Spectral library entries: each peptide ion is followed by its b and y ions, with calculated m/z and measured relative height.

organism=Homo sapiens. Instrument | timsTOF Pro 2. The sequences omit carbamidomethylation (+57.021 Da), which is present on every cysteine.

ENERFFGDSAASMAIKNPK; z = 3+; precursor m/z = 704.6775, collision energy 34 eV
(1289.652 310) = y13
(1153.491 338) = b10
(1082.454 141) = b9
(995.422 394) = b8
(888.497 141) = y8
(823.373 408) = b6
(801.465 549) = y7
(670.425 774) = y6
(656.284 986) = b12^2
(645.330 493) = y13^2
(599.388 479) = y5
(577.249 1000) = b10^2
(541.731 887) = b9^2
(498.215 183) = b8^2

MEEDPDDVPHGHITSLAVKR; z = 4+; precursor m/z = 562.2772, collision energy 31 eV
(1315.759 147) = y12
(1081.648 147) = y10
(1024.626 309) = y9
(887.567 824) = y8
(774.483 838) = y7
(673.436 1000) = y6
(658.383 750) = y12^2
(609.857 721) = y11^2
(602.213 338) = b5
(586.404 397) = y5
(505.160 191) = b4
(473.319 147) = y4
(402.282 338) = y3
(303.214 382) = y2
(261.090 338) = b2

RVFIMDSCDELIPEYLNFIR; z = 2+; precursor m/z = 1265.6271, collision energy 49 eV
(1253.529 936) = b10
(1124.486 1000) = b9
(825.462 323) = y6
(762.397 709) = b6
(662.398 677) = y5